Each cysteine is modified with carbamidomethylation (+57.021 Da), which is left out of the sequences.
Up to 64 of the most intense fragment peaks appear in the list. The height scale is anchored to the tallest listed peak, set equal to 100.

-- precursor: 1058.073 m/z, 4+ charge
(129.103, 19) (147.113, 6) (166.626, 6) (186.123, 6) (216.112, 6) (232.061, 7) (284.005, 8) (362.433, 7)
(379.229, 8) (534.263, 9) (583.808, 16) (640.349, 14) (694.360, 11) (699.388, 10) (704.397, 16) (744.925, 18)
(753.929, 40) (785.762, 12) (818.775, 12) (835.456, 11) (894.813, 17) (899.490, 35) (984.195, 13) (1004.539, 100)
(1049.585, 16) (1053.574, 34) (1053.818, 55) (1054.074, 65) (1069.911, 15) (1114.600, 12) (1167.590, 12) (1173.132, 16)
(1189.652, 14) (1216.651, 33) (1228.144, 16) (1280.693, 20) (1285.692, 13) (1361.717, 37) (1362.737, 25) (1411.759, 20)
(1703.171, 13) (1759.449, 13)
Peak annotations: 147.11 y1, 1004.54 y10, 1189.65 y12, 1361.72 y25^2+, 186.12 b2, 534.26 b9^2+, 583.81 b10^2+, 640.35 b11^2+, 704.40 b12^2+, 753.93 b13^2+, 835.46 b14^2+, 899.49 b15^2+, 785.76 b20^3+, 818.78 b21^3+, 129.10 y1-H2O, 1285.69 y13-H2O, 1049.59 y20-NH3^2+, 744.93 b13-H2O^2+, 1053.57 p-NH3^4+, 1053.82 p-NH3^4+ isotope, 1054.07 p-NH3^4+ 2nd isotope
Candidate: KGIYSFSFHVIKVYQSQTIQVNLMLNGKPVISAFAGDK as its M+1 isotope (confidence 65%) or KGIYSFSFHVIKVYQSQ(deam)TIQVNLMLNGKPVISAFAGDK (confidence 10%) or KGIYSFSFHVIKVYQSQTIQVNLMLN(deam)GKPVISAFAGDK (confidence 5%)
Observed mass: 4228.263 Da (M+1 peak)

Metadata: Taxonomy: Homo sapiens. For digestion, trypsin was used. Precursor fragmentation: HCD.